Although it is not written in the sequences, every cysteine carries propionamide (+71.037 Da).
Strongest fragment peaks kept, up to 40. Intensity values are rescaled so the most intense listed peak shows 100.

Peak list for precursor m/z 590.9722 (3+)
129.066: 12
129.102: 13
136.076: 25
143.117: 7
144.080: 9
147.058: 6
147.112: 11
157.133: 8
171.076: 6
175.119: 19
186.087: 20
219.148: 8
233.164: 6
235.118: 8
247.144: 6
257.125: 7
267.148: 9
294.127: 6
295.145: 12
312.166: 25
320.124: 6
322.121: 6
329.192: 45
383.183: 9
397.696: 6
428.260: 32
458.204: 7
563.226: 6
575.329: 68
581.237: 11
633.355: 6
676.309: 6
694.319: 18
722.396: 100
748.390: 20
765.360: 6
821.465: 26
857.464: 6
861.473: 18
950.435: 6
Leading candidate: CFTSALAGQVFFVPGR
Probability correct: 0.99
Mods: only the fixed ones
Molecular formula: C82H123N21O21S
Intensity explained: 73%
Backbone bonds with an ion: 10 of 15
Protein's organism: Homo sapiens
Specificity: one end was not made by the enzyme
Order not fixed by the main ion series: C1-F2, T3-A5, G8-Q9, P14-G15
Identified fragments:
129.066: 12 int. AG
129.102: 13 ?
136.076: 25 ?
143.117: 7 ?
144.080: 9 ?
147.058: 6 a(1)+
147.112: 11 ?
157.133: 8 ?
171.076: 6 ?
175.119: 19 y(1)+
186.087: 20 int. GQ
219.148: 8 int. VF-CO
233.164: 6 ?
235.118: 8 ?
247.144: 6 int. VF
257.125: 7 int. AGQ
267.148: 9 int. FF-CO
294.127: 6 a(2)+
295.145: 12 int. FF
312.166: 25 y(3)-NH3+
320.124: 6 ?
322.121: 6 b(2)+
329.192: 45 y(3)+
383.183: 9 ?
397.696: 6 ?
428.260: 32 y(4)+
458.204: 7 ?
563.226: 6 b(5)-H2O+
575.329: 68 y(5)+
581.237: 11 b(5)+
633.355: 6 ?
676.309: 6 b(6)-H2O+
694.319: 18 b(6)+
722.396: 100 y(6)+
748.390: 20 ?
765.360: 6 b(7)+
821.465: 26 y(7)+
857.464: 6 ?
861.473: 18 ?
950.435: 6 b(9)+

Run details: organism=Homo sapiens. Conditions of this sample: material: brain tissue, Brodmann area 39; extract: sarkosyl-insoluble fraction; clinical group: corticobasal degeneration. The enzyme used for digestion was trypsin. Setup: Q Exactive HF, HCD.